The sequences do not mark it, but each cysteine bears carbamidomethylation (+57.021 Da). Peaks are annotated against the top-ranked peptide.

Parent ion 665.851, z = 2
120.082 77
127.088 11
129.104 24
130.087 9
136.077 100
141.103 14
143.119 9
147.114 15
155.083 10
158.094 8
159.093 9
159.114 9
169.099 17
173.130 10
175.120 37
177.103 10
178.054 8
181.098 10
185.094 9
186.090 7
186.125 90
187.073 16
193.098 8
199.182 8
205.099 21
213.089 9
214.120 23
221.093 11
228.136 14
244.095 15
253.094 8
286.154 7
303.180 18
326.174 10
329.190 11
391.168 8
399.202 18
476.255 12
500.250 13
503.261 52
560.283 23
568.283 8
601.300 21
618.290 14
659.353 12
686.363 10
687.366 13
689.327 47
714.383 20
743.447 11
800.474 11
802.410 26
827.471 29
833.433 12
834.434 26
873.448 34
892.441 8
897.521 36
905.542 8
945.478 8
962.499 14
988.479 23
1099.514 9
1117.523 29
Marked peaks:
  120.082 Imm-F
  129.104 y1-H2O
  130.087 y1-NH3
  147.114 y1
  177.103 a2
  205.099 b2
  391.168 b4
  399.202 y3
  500.250 y4
  601.300 y5
  714.383 y6
  827.471 y7
Rank 1: FGEGIIITTHDK [confident]
Formula: C60H95N15O19 | Calculated monoisotopic mass: 1329.6929 Da | Bond coverage: 8 of 11 | Species: Homo sapiens | Order taken from the database: F1-G2, E3-G4, H10-D11

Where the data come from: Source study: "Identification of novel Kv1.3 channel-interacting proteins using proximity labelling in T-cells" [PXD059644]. Sample: Homo sapiens. Proximity-labelling proteomics to find proteins interacting with the Kv1.3 potassium channel in Jurkat T cells. TurboID was fused to the N or C terminus of Kv1.3, or to a C-terminal fusion lacking the PDZ-binding motif, and stably expressed. Biotinylated proteins (streptavidin pull-down) and whole-cell proteomes were compared with untransduced control cells (n=3 per group). Experimental condition: strain: Jurkat clone E6-1; material: cells; medium: RPMI-1640 with 10% FBS. The peptides result from digestion with trypsin. Spectra were acquired on Q Exactive. The peak lists were processed by MaxQuant, which moves fragments of known charge to their 1+ m/z.